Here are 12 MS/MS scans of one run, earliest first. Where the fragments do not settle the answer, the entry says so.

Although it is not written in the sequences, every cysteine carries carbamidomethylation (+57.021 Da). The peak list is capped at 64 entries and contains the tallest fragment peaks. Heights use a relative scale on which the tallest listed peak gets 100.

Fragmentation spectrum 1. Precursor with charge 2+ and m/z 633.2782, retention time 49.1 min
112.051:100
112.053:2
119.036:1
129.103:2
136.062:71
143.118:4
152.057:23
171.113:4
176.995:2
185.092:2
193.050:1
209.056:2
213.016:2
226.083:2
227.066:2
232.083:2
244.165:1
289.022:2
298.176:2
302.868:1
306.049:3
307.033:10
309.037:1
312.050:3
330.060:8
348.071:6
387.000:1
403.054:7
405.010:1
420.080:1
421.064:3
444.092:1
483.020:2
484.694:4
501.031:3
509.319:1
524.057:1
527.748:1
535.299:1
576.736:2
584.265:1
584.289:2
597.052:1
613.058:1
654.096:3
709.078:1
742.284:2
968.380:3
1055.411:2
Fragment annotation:
129.103	y1-H2O
244.165	y2
298.176	b3
484.694	y8 2+
527.748	y10-H3PO4 2+
576.736	y10 2+
584.289	precursor-H3PO4 2+
742.284	y6
968.380	y8
1055.411	y9
Call: LPSPEPSM(ox)S(ph)PK, 0.65; or LPSPEPS(ph)M(ox)SPK, 0.20
Source protein: Centriolar coiled-coil protein of 110 kDa (CCP110, O43303)

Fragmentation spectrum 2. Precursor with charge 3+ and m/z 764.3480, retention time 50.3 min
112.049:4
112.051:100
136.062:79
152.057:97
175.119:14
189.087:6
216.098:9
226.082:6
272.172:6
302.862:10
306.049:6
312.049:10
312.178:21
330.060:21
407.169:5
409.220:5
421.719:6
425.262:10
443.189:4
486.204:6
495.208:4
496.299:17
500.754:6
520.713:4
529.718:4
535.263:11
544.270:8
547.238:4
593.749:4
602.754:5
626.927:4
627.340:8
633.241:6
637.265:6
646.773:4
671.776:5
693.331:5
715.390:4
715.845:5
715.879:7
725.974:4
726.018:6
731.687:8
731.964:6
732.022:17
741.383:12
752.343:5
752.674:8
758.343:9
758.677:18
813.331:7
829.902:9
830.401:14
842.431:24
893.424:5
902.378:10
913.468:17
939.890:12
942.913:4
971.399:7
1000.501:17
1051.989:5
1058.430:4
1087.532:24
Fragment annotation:
175.119	y1
312.178	y2
407.169	b8-H2O 2+
409.220	b4
421.719	y7 2+
425.262	y3
486.204	b10-H2O 2+
495.208	b10 2+
496.299	y4
500.754	y9 2+
529.718	b11-H2O 2+
535.263	b6-H3PO4
544.270	y10 2+
593.749	b12-H2O 2+
602.754	b12 2+
627.340	y5
633.241	b6
637.265	b13-H2O 2+
731.687	precursor-H3PO4 3+
732.022	precursor-H3PO4 3+ isotope
741.383	y6
758.343	precursor-H2O 3+
758.677	precursor-NH3 3+
813.331	b8-H2O
829.902	y16 2+
830.401	y16 2+ isotope
842.431	y7
902.378	b9
913.468	y8
971.399	b10-H2O
1000.501	y9
1058.430	b11-H2O
1087.532	y10
Call: LGTHGS(ph)PTASSQSSATNMAIHR, 0.95
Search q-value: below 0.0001; Source protein: Growth factor receptor-bound protein 14 (GRB14, Q14449)

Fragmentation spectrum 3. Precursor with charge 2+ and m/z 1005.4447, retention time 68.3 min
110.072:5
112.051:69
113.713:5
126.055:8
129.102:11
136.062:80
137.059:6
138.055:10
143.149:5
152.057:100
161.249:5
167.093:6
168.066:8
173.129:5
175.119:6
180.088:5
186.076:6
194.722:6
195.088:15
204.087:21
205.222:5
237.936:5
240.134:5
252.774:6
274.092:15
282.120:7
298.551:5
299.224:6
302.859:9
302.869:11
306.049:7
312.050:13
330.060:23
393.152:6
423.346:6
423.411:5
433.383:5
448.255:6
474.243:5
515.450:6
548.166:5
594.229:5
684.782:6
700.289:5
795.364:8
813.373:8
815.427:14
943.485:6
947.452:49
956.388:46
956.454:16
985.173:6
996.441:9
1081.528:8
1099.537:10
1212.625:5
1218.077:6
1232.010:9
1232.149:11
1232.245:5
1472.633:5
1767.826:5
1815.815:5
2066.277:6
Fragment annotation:
110.072	imm(H)
167.093	a2
175.119	y1
195.088	b2
282.120	b3
393.152	b4-H2O
700.289	b7
795.364	b8-H2O
813.373	b8
815.427	y7
943.485	y8
956.454	precursor-H3PO4 2+
996.441	precursor-H2O 2+
1099.537	y10-H3PO4
1212.625	y11-H3PO4
1815.815	y16
Call: GHSETSTLS(ph)SQPSIDEVR, 0.45; or GHSETSTLSS(ph)QPSIDEVR, 0.40
Source protein: UPF0606 protein KIAA1549L (KIAA1549L, Q6ZVL6)

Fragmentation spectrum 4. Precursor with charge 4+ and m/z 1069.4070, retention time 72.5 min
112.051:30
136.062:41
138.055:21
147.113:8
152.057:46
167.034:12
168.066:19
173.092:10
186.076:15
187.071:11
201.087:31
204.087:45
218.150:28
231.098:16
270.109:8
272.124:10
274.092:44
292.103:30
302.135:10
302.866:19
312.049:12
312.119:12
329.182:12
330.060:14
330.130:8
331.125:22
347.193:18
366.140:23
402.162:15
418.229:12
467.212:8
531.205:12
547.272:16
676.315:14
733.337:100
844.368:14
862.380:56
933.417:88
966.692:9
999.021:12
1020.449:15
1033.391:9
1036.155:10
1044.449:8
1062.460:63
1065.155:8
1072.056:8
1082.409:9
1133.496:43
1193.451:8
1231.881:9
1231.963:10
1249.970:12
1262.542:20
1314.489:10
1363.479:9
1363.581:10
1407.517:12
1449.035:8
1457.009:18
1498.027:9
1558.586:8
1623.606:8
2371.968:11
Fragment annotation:
147.113	y1
173.092	int AE-CO
187.071	int EG
201.087	int AE
218.150	y2
231.098	int ET
272.124	int AEA
302.135	int TEA
312.119	int AEE-H2O
329.182	y3-H2O
330.130	int AEE
331.125	b3
347.193	y3
402.162	b4
418.229	y4
467.212	y9 2+
531.205	b5
547.272	y5
676.315	y6
733.337	y7
844.368	y8-H2O
862.380	y8
933.417	y9
1044.449	y10-H2O
1062.460	y10
1065.155	precursor-NH3 4+
1133.496	y11
1249.970	b23-H3PO4 2+
1262.542	y12
1314.489	b24-H3PO4 2+
1363.479	b24 2+
1363.581	y13
1407.517	b26-H3PO4 2+
1498.027	b27-H2O 2+
Call: SDQAEEGGS(ph)EKEGS(ph)SEKEEGEQEEGETEAEAEGEEAEAK, 0.30; or SDQAEEGGS(ph)EKEGSS(ph)EKEEGEQEEGETEAEAEGEEAEAK, 0.30; or SDQAEEGGSEKEGS(ph)S(ph)EKEEGEQEEGETEAEAEGEEAEAK, 0.25
Source protein: Neurofilament medium polypeptide (NEFM, P07197)

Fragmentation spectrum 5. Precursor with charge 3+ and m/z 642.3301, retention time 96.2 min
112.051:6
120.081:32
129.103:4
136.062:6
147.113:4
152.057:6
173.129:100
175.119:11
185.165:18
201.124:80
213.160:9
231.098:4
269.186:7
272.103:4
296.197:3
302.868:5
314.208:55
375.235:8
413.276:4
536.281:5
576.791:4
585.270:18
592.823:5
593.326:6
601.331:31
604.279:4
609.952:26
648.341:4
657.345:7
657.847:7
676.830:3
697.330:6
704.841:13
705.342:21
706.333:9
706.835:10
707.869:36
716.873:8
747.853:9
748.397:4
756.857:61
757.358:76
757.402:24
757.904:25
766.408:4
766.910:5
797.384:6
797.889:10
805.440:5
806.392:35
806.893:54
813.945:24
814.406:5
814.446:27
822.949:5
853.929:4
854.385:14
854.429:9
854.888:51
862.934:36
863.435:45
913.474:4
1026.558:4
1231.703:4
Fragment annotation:
173.129	a2
175.119	y1
185.165	int LV-CO
201.124	b2
213.160	int LV
231.098	int TE
296.197	b3-H2O
314.208	b3
375.235	y3
413.276	b4
536.281	y10-H3PO4 2+
585.270	y10 2+
592.823	y11-H3PO4 2+
593.326	y11-H3PO4 2+ isotope
601.331	y5
657.345	y12-H3PO4 2+
657.847	y12-H3PO4 2+ isotope
697.330	y12-H2O 2+
706.333	y12 2+
706.835	y12 2+ isotope
707.869	y13-H3PO4 2+
747.853	y13-H2O 2+
756.857	y13 2+
757.358	y13 2+ isotope
757.402	y14-H3PO4 2+
757.904	y14-H3PO4 2+ isotope
797.384	y14-H2O 2+
797.889	y14-H2O 2+ isotope
806.392	y14 2+
806.893	y14 2+ isotope
813.945	y15-H3PO4 2+
814.446	y15-H3PO4 2+ isotope
853.929	y15-H2O 2+
862.934	y15 2+
863.435	y15 2+ isotope
Call: SLLVTELGSSRT(ph)PETVR, 0.60; or SLLVTELGS(ph)SRTPETVR, 0.20; or SLLVTELGSS(ph)RTPETVR, 0.20
Source protein: Inositol monophosphatase 1 (IMPA1, P29218)

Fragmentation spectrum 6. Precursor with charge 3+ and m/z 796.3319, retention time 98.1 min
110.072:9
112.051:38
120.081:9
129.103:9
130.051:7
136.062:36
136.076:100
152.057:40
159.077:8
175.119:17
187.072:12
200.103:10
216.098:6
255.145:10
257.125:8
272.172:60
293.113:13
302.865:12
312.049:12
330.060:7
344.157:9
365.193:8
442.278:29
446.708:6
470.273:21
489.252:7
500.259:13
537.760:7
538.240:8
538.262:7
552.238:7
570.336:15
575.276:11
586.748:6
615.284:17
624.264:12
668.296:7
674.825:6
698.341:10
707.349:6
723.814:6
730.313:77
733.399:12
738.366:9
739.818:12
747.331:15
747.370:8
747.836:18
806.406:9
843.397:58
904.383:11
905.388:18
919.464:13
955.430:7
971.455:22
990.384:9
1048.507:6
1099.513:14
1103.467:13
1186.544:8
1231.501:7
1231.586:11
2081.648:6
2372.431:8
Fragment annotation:
110.072	imm(H)
120.081	imm(F)
175.119	y1
216.098	int SGA
255.145	y2-NH3
257.125	int GAQ
272.172	y2
344.157	int SGAQ
365.193	b3
500.259	y4
552.238	b9-H3PO4 2+
615.284	y5
624.264	b11-H3PO4 2+
723.814	b13-H3PO4 2+
730.313	y6
843.397	y7
971.455	y8
990.384	b8-H3PO4
1099.513	y10
1103.467	b9-H3PO4
1186.544	y11
Call: NLHQS(ph)NFS(ph)LSGAQIDDNNPR, 0.99
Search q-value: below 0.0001; Source protein: Dihydropyrimidinase-related protein 1 (CRMP1, Q14194)

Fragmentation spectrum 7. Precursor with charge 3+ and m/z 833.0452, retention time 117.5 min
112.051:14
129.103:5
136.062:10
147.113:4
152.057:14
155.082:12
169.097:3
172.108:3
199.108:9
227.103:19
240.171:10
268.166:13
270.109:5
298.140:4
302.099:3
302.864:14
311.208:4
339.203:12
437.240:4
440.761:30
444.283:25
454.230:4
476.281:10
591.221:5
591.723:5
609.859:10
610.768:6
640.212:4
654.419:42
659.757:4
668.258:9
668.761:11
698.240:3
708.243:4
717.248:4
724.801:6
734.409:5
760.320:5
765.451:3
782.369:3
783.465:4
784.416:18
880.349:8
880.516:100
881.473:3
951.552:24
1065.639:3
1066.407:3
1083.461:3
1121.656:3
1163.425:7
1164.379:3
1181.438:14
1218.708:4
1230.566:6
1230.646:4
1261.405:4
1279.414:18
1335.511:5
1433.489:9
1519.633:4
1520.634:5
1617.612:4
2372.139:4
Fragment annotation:
129.103	y1-H2O
147.113	y1
155.082	int PG
169.097	b2-NH3
199.108	int PT
227.103	int PE
268.166	int PGL
270.109	int DPG
298.140	int APE
302.099	int GED
339.203	int PGLA
437.240	int PEPL
440.761	y8 2+
444.283	y4
476.281	y9 2+
591.221	b11-H3PO4 2+
591.723	b11-H3PO4 2+ isotope
609.859	y12 2+
640.212	b11 2+
654.419	y6
668.258	b13-H3PO4 2+
668.761	b13-H3PO4 2+ isotope
698.240	b6
708.243	b13-H2O 2+
717.248	b13 2+
724.801	b14-H3PO4 2+
760.320	b15-H3PO4 2+
765.451	y7-H2O
783.465	y7
880.349	b8-H3PO4
880.516	y8
951.552	y9
1066.407	b10-H3PO4
1121.656	y11
1164.379	b10
1181.438	b11-H3PO4
1218.708	y12
1261.405	b11-H2O
1279.414	b11
1335.511	b13-H3PO4
1433.489	b13
1519.633	b15-H3PO4
1520.634	b15-H3PO4 isotope
1617.612	b15
Call: KGS(ph)SEES(ph)LGEDPGLAPEPLPTVK, 0.50; or KGSS(ph)EES(ph)LGEDPGLAPEPLPTVK, 0.50
Source protein: Ankyrin-2 (ANK2, Q01484)

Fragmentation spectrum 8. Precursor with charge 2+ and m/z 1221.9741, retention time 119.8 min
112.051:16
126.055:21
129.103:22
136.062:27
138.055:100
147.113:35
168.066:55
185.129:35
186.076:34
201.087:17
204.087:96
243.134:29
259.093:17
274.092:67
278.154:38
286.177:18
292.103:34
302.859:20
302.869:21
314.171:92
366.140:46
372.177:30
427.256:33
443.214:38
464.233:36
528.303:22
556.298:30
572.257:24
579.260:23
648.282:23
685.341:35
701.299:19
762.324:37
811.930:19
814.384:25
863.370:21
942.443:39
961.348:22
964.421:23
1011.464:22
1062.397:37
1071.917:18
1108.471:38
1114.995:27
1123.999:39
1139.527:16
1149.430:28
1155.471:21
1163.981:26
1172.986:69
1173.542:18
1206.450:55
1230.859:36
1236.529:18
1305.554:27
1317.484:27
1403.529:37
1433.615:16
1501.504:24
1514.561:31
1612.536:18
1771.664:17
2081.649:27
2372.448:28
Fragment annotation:
129.103	y1-H2O
147.113	y1
185.129	b2
201.087	int AE
243.134	int EL
259.093	int EE
278.154	y2
286.177	a3
314.171	b3
372.177	int ELE
427.256	b4
443.214	int AELE
464.233	y3
528.303	a5
556.298	b5
579.260	y4
648.282	y5-H3PO4
685.341	b6
762.324	y6-H3PO4
814.384	b7
863.370	y7-H3PO4
942.443	b8
961.348	y7
964.421	y8-H3PO4
1011.464	b9-H3PO4
1062.397	y8
1108.471	y10-H3PO4
1139.527	b10-H3PO4
1149.430	y9
1172.986	precursor-H3PO4 2+
1206.450	y10
1236.529	y11-H3PO4
1317.484	y11-NH3
1403.529	y12-H3PO4
1501.504	y12
1612.536	y13-NH3
Call: IAELEEEQS(ph)QGSTTNS(ph)DWMK, 0.99
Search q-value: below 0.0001; Source protein: Microtubule-associated protein 1B (MAP1B, P46821)

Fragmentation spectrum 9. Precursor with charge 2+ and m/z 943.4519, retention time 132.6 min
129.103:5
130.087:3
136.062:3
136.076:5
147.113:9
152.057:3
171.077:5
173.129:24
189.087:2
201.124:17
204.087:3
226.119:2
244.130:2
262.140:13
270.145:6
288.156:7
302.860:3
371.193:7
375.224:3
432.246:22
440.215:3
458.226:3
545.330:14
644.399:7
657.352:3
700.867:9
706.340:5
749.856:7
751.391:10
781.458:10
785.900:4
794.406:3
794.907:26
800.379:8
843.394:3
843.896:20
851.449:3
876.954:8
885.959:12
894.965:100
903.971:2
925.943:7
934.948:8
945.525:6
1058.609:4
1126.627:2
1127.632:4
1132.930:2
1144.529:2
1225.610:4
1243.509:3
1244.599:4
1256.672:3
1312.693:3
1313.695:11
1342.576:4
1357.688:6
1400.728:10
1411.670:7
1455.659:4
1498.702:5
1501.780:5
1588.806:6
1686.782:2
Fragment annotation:
129.103	y1-H2O
130.087	y1-NH3
136.076	imm(Y)
147.113	y1
173.129	a2
201.124	b2
244.130	y2-H2O
262.140	y2
270.145	b3-H2O
288.156	b3
371.193	b4-H2O
375.224	y3
432.246	y4
458.226	b5-H2O
545.330	y5
644.399	y6
781.458	y7
794.406	y15-H3PO4 2+
843.394	y15 2+
934.948	precursor-NH3 2+
1126.627	y10-H3PO4
1144.529	b11-H3PO4
1312.693	y12-H3PO4
Call: SLSTSGES(ph)LYHVLGLDK, 0.85; or SLSTS(ph)GESLYHVLGLDK, 0.05
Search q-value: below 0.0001; Source protein: DnaJ homolog subfamily C member 5 (DNAJC5, Q9H3Z4)

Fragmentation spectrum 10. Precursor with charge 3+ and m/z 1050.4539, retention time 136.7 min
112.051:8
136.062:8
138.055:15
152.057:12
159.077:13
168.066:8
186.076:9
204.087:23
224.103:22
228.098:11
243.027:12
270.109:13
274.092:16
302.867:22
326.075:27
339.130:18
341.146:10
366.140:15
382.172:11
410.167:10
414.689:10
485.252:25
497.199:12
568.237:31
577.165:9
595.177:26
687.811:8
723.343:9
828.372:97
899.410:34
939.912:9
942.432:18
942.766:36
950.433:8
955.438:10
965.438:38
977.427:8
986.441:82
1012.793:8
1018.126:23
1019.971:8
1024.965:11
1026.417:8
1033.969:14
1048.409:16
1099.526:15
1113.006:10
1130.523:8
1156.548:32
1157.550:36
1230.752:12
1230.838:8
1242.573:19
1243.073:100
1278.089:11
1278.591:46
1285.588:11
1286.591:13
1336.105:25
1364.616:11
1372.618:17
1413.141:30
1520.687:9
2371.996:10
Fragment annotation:
159.077	b2
228.098	b3-H3PO4
270.109	int PGD
326.075	b3
341.146	int PGDA
382.172	b5-H3PO4
414.689	y6 2+
485.252	y3
497.199	b6-H3PO4
568.237	b7-H3PO4
577.165	b6-H2O
595.177	b6
828.372	y6
899.410	y7
950.433	b10-H3PO4
986.441	y8
1048.409	b10
1099.526	y9
1156.548	y10
1157.550	y10 isotope
1242.573	y21 2+
1278.089	y22 2+
1285.588	y11
1286.591	y11 isotope
1372.618	y12
Call: TGS(ph)PGDAPERPPLCDFSEGLSAPMDFYR, 0.98
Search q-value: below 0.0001; Source protein: Pleckstrin homology domain-containing family M member 2 (PLEKHM2, Q8IWE5)

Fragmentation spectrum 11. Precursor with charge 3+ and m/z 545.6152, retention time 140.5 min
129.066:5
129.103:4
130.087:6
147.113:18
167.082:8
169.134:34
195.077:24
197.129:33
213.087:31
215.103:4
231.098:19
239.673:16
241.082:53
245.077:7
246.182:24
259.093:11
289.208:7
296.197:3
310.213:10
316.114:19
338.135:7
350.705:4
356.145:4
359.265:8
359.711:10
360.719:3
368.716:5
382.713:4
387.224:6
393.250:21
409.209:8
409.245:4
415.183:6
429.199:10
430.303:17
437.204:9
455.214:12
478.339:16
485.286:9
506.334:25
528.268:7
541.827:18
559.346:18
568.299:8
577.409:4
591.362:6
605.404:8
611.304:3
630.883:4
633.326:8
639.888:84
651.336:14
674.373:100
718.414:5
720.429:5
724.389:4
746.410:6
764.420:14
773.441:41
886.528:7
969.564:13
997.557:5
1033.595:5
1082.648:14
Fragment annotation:
129.103	y1-H2O
130.087	y1-NH3
147.113	y1
169.134	int PV-CO
197.129	int PV
215.103	int VD
231.098	a2
241.082	b2-H2O
245.077	int DE
246.182	y2
259.093	b2
310.213	int PVL
316.114	int DEA
338.135	b3-H2O
356.145	b3
359.265	y3
387.224	y7 2+
415.183	int VDEA
429.199	int DEAI
430.303	y4
437.204	b4-H2O
455.214	b4
485.286	y9-H3PO4 2+
541.827	y10-H3PO4 2+
559.346	y5
568.299	b5
591.362	y11-H3PO4 2+
639.888	y12-H3PO4 2+
651.336	b6-H3PO4
674.373	y6
764.420	b7-H3PO4
773.441	y7
886.528	y8
969.564	y9-H3PO4
1082.648	y10-H3PO4
Call: EEPVLT(ph)LVDEAIVK, 0.99
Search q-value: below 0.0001; Source protein: Protein kinase C epsilon type (PRKCE, Q02156)

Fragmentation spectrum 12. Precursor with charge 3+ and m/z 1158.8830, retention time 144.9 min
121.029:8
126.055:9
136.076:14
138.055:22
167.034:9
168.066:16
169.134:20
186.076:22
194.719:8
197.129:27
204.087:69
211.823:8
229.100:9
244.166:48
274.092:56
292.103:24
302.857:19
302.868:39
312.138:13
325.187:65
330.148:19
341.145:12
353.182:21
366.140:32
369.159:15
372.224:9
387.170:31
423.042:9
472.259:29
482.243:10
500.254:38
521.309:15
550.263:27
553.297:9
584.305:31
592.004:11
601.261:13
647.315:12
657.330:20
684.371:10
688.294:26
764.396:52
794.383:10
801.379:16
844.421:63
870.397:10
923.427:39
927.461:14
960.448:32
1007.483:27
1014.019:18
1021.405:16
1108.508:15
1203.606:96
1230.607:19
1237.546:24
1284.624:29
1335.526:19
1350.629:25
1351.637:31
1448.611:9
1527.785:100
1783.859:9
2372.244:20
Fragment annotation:
136.076	imm(Y)
169.134	int PV-CO
197.129	int PV
229.100	int PM
244.166	y2
312.138	int PMT-H2O
325.187	a3
330.148	int PMT
341.145	int PQD
353.182	b3
387.170	int PMTG
500.254	int PMTGI
521.309	int PVQPV
550.263	b5-H3PO4
584.305	y5
601.261	int PYPQD
647.315	b6-H3PO4
657.330	y11-H2O 2+
684.371	int PVQPVY
688.294	int PFEGQE
764.396	y13 2+
794.383	b7-H3PO4
844.421	y7
923.427	b8-H3PO4
1007.483	y8
1014.019	y18 2+
1021.405	b8
1108.508	b10-H3PO4
1203.606	y10
1237.546	b11-H3PO4
1335.526	b11
1350.629	b12-H3PO4
1351.637	b12-H3PO4 isotope
1448.611	b12
1527.785	y13
Call: (pyro)-QQLQS(ph)PFEGQEIPMTGIPVQPVYPYPQDPK, 0.90
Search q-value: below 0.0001; Source protein: Protein shisa-4 (SHISA4, Q96DD7)

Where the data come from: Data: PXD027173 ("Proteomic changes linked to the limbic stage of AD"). The biological source of the sample is Homo sapiens. Experimental condition: material: brain tissue, entorhinal cortex; clinical group: Alzheimer's disease (Braak stage III-IV); extract: Fe(III)-IMAC phosphopeptide enrichment. Peptides were generated by digestion with trypsin. Spectra from Q Exactive HF, fragmentation method HCD.